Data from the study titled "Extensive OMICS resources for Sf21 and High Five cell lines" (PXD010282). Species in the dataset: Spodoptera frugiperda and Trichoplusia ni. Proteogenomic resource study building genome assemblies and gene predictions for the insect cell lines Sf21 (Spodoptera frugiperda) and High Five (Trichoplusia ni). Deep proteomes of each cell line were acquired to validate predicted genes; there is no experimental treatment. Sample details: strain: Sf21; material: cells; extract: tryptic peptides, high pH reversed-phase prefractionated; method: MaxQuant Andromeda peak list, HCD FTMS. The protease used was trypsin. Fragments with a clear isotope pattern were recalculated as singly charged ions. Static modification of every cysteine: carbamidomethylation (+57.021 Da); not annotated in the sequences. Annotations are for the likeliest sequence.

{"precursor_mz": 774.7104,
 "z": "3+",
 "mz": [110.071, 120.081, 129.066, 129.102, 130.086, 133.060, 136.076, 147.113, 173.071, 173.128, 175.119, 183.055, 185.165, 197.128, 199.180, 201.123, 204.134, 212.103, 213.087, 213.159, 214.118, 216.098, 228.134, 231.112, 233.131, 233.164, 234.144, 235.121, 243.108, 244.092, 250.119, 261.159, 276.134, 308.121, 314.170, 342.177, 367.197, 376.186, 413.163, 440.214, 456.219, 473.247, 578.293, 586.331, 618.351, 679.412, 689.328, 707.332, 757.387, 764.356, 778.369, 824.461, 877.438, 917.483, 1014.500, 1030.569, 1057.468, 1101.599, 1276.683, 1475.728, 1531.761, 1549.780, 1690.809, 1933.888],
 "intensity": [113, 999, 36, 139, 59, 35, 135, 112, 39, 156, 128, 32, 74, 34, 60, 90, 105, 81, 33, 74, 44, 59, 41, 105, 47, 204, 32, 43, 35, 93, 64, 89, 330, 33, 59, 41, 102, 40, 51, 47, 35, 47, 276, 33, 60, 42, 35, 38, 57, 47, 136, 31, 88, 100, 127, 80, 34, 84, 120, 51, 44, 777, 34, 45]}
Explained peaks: 120.081 = F immonium, 276.134 = b3, 578.293 = y5, 233.164 = FI-CO internal, 129.102 = y1-H2O, 778.369 = y7, 136.076 = Y immonium, 1014.500 = y9, 110.071 = H immonium, 147.113 = y1, 204.134 = y2, 367.197 = y3, 244.092 = DQ internal, 261.159 = FI internal, 877.438 = y8, 212.103 = PN internal, 216.098 = QS internal, 130.086 = y1-NH3, 1475.728 = y13, 1933.888 = y17, 228.134 = NI internal, 376.186 = FID internal, 707.332 = y6, 129.066 = b2, 689.328 = y6-H2O, 1690.809 = y15
Ranked matches:
- GAFIDQSQSFNIHVAEPNYGK: 99%
Mods: none
Elemental formula: C104H152N28O33
Monoisotopic mass: 2321.1077 Da
Bonds covered: 13 of 20
Precursor neutral mass: 2321.109 Da
Stretches of unproven order: G1-A2, D5-Q6, S7-Q8, S9-I12, P17-N18